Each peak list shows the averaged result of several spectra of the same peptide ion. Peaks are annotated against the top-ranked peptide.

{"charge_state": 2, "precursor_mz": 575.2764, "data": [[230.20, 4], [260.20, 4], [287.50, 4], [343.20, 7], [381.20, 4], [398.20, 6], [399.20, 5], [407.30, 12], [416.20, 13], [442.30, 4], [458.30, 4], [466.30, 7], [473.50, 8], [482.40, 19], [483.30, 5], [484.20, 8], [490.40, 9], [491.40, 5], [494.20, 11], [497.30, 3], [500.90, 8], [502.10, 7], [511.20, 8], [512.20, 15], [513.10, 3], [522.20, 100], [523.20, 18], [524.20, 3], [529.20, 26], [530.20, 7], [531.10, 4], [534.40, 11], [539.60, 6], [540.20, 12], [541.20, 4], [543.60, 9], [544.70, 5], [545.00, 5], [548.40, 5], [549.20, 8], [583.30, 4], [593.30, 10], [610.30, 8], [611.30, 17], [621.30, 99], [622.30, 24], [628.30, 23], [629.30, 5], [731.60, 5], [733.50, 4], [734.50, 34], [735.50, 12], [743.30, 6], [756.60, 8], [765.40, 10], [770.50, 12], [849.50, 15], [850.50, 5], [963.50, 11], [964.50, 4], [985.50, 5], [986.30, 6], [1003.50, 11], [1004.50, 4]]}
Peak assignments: 522.20 (y4); 621.30 (y5); 734.50 (y6); 529.20 (b5); 622.30 (y5 isotope); 628.30 (b6); 482.40 (y8++); 523.20 (y4 isotope); 611.30 (b6-NH3); 849.50 (y7); 512.20 (b5-NH3); 416.20 (b4); 735.50 (y6 isotope); 407.30 (y3); 1003.50 (b9); 963.50 (y8); 610.30 (b6-H2O); 511.20 (b5-H2O); 530.20 (b5 isotope); 398.20 (b4-H2O); 743.30 (b7); 629.30 (b6 isotope); 985.50 (b9-H2O); 850.50 (y7 isotope); 964.50 (y8 isotope); 1004.50 (b9 isotope); 260.20 (y2); 513.10 (b5-NH3 isotope)
Likeliest peptide: ADNDLVDM[Oxidation]IK (confidence 0.99)
Mods: oxidation on M8 | Chemical formula: C47H80N12O19S | Theoretical neutral mass: 1148.5383 Da | Intensity explained: 69% | Protein match: Mannonate dehydratase (uxuA, P24215) | Order taken from the database: A1-D2

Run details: Organism(s): Escherichia coli. The spectra were recorded with CID fragmentation. Fragment masses are of low resolution, good to about 0.5 m/z.